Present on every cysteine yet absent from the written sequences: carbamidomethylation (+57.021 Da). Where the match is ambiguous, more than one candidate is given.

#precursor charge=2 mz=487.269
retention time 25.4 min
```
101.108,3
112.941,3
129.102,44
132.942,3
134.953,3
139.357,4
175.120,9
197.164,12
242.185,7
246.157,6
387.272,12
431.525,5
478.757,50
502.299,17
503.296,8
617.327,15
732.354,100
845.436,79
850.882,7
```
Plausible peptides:
- KIDDDLVR (confidence 0.99)
Formula: C41H72N12O15; Monoisotopic mass: 972.5240 Da; Matched intensity: 75%; Backbone bonds with an ion: 6 of 7; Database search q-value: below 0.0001; Species: Ferrimicrobium acidiphilum; Order not fixed by the main ion series: L6-V7
Fragment ions:
732.35,y6
845.44,y7
478.76,p-NH3++
502.30,y4
617.33,y5
387.27,y3
175.12,y1
242.19,b2
101.11,a1

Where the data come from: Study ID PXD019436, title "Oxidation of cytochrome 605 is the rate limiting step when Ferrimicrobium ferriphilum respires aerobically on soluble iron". The material is from Ferrimicrobium acidiphilum DSM 19497. Conditions of this sample: strain: DSM 19497; material: cells. The protein sample was treated with trypsin for digestion. Which instrument and fragmentation? Orbitrap Fusion and HCD.